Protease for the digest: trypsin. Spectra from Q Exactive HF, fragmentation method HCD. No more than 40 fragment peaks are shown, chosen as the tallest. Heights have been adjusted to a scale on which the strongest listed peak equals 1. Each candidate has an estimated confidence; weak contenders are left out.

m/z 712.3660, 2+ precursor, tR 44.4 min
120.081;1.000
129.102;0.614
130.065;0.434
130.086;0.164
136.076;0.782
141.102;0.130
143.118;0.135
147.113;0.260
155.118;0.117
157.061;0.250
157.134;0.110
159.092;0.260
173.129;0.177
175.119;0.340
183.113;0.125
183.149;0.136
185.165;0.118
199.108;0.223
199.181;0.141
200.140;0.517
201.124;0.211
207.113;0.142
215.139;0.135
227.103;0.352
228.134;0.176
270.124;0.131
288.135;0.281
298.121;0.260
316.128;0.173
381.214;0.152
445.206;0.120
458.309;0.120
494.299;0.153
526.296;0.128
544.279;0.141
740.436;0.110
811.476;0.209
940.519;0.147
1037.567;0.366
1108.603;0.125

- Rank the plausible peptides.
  {"EWAPEAFVISFK": "99%"}

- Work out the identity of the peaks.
  120.081,imm. F
129.102,y1-H2O
130.086,y1-NH3
147.113,y1
159.092,imm. W
288.135,a2
298.121,b2-H2O
316.128,b2
381.214,y3
445.206,int. PEAF
494.299,y4
544.279,int. PEAFV
740.436,y6
811.476,y7
940.519,y8
1037.567,y9
1108.603,y10

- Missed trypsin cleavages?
  No site was missed.

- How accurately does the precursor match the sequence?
  Theoretical m/z = 712.3665, thus error = -0.6 ppm.